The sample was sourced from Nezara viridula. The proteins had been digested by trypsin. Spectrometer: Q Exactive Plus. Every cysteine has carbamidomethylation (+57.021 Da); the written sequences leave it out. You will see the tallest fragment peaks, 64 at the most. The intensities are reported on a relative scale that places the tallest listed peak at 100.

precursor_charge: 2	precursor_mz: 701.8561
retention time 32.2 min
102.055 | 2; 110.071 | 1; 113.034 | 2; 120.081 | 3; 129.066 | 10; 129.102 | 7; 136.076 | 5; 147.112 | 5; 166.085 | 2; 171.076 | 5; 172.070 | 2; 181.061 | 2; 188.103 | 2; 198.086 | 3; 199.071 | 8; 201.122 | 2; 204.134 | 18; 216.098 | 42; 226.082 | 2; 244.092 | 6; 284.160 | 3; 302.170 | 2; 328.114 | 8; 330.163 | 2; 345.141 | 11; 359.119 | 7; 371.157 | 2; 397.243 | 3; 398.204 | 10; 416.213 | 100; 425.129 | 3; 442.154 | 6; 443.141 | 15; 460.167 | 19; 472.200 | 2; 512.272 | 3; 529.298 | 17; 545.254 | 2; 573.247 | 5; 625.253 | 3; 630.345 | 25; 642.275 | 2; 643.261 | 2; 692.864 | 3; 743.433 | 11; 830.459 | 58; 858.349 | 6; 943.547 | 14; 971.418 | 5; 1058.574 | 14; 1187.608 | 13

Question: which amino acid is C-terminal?
That is lysine (K).

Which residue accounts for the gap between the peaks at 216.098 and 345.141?
The interval measures 129.043 and matches glutamate (E), residue mass 129.043.

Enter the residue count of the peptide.
The peptide is 13 residues long.

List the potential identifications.
TNEDISITLPDGK
Estimated confidence: confident
Next best: none found

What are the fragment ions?
416.213 y4, 830.459 y8, 216.098 b2, 630.345 y6, 460.167 b4, 204.134 y2, 529.298 y5, 443.141 b4-NH3, 1058.574 y10, 943.547 y9, 1187.608 y11, 345.141 b3, 743.433 y7, 398.204 y4-H2O, 328.114 b3-NH3, 199.071 b2-NH3, 129.102 y1-H2O, 359.119 int(NED), 244.092 int(NE), 442.154 b4-H2O, 147.112 y1, 573.247 b5, 512.272 y5-NH3, 284.160 int(SIT-H2O), 198.086 b2-H2O, 545.254 a5, 226.082 int(NE-H2O), 188.103 a2, 201.122 int(IS), 643.261 b6-NH3, 302.170 int(SIT), 642.275 b6-H2O, 472.200 int(NEDI), 102.055 immonium E

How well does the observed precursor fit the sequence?
Theoretical m/z = 701.8566, thus error = -0.8 ppm.

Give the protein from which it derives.
threonine--tRNA ligase (NEZAVI_LOCUS11481, A0A9P0HIP2), residues 137 to 149.

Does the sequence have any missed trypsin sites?
Missed cleavages: none.

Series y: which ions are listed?
y1, y2, y4, y5, y6, y7, y8, y9, y10 and y11.